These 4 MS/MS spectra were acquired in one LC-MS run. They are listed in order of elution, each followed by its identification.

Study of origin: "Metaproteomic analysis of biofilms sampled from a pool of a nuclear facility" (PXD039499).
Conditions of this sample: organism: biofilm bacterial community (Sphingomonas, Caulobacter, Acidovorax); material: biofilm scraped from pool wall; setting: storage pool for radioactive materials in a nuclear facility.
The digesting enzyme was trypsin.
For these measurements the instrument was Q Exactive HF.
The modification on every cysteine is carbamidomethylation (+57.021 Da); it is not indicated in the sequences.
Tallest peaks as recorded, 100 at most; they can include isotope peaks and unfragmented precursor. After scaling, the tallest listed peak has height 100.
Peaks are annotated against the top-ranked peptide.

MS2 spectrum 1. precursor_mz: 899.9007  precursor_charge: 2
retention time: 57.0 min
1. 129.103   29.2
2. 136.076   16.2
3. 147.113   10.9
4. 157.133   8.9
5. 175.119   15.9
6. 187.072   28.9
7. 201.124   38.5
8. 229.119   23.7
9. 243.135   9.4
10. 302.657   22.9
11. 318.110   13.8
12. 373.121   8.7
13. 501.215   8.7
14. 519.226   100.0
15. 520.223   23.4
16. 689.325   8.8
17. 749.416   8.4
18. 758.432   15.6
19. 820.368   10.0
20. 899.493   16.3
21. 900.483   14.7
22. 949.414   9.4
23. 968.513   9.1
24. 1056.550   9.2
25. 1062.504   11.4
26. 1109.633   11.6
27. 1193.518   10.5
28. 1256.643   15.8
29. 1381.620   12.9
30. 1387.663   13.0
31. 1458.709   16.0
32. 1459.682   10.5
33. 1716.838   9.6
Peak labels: y1-H2O = 129.103; y1 = 147.113; b2 = 187.072; int. LE = 243.135; b3 = 318.110; int. PCD = 373.121; y4-H2O = 501.215; y4 = 519.226; y6 = 689.325; y7 = 820.368; y8 = 949.414; y9 = 1062.504; y10 = 1193.518; y12 = 1381.620
Candidates, best first: {"GEMVSTMLEMGLPCDK via the M+1 peak": 0.99}
Modified residues: only the fixed ones

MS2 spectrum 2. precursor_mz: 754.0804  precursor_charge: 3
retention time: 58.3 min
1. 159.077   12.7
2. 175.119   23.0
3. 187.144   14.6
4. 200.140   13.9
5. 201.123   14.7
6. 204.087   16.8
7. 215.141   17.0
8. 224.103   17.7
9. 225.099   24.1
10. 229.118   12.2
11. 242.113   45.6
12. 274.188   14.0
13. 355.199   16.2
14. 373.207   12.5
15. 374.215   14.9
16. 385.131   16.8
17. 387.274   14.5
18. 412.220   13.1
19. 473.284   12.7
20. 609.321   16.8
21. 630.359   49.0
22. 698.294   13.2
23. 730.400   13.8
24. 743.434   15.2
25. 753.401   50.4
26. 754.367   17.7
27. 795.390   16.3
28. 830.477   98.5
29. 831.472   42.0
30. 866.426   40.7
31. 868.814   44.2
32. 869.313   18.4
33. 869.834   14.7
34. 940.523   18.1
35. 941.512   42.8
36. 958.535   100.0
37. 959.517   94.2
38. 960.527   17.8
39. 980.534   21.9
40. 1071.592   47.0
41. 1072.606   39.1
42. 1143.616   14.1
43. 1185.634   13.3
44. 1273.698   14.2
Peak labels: b2 = 159.077; y1 = 175.119; int. TI-CO = 187.144; int. SI = 201.123; int. TI = 215.141; int. N(+0.98)I = 229.118; b3-H2O = 242.113; y2 = 274.188; b4-H2O = 355.199; b4 = 373.207; y3 = 387.274; y5 = 630.359; y6 = 743.434; y7 = 830.477; y8-H2O = 940.523; y8-NH3 = 941.512; y8 = 958.535
Candidates, best first: {"GTTILGIGTTASN(+0.98)IQSIQDIVR via the M+1 peak": 0.85, "GTTILGIGTTASNIQSIQDIVR via the M+2 peak": 0.05}
Deamidation and a 13C precursor both add about 1 Da.
Modified residues: deamidation on N13

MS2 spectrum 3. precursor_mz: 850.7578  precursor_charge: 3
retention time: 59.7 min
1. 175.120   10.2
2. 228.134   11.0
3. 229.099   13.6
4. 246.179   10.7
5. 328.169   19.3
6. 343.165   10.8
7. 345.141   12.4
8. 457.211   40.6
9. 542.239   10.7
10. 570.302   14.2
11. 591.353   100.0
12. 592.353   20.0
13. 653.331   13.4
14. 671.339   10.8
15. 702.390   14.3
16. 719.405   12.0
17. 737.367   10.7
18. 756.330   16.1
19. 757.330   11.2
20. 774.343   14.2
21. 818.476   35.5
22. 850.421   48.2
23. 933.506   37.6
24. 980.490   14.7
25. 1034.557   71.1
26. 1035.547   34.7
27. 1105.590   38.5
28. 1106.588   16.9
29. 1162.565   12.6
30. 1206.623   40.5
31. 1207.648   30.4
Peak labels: int. VQ = 228.134; int. PM = 229.099; y2 = 246.179; int. VPM = 328.169; int. TQD = 345.141; int. PMVE = 457.211; b5-H2O = 542.239; y5 = 591.353; y5 isotope = 592.353; int. PMVEIT = 671.339; y6-NH3 = 702.390; y6 = 719.405; b7-H2O = 756.330; b7-H2O isotope = 757.330; b7 = 774.343; y7 = 818.476; p^3 = 850.421; y8 = 933.506; y9 = 1034.557; y10 = 1105.590; y10 isotope = 1106.588; y11 = 1206.623
Candidates, best first: {"GSWTQDVPMVEITATDVQPFTVK via the M+1 peak": 0.90}
Modified residues: none

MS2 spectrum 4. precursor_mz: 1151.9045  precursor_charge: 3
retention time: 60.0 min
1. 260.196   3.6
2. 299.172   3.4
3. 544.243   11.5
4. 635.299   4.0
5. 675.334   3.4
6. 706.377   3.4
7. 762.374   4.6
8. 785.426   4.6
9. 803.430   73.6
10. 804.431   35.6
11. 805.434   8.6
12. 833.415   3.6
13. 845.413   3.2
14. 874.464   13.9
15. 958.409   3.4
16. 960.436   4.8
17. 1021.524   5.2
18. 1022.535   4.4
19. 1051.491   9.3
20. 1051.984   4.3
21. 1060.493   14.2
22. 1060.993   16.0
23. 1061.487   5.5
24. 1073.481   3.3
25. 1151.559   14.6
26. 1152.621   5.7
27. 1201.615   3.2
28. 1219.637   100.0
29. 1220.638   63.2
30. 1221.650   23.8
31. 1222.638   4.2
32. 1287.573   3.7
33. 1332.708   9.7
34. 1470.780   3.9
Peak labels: y2 = 260.196; int. LNA = 299.172; int. PPAYD = 544.243; y6 = 706.377; y7-H2O = 785.426; y7 = 803.430; y7 isotope = 804.431; y7 2nd isotope = 805.434; y8 = 874.464; b8 = 958.409; y9 = 1021.524; y9 isotope = 1022.535; b20-H2O^2 = 1051.491; b20-H2O^2 isotope = 1051.984; b20^2 = 1060.493; b20^2 isotope = 1060.993; b20^2 2nd isotope = 1061.487; y11-H2O = 1201.615; y11 = 1219.637; y11 isotope = 1220.638; y11 2nd isotope = 1221.650; b11 = 1287.573; y12 = 1332.708
Candidates, best first: {"ETAYSKYDDLTASGATFLNAIPTFAPPAYDIK via the M+2 peak": 0.90}
Modified residues: none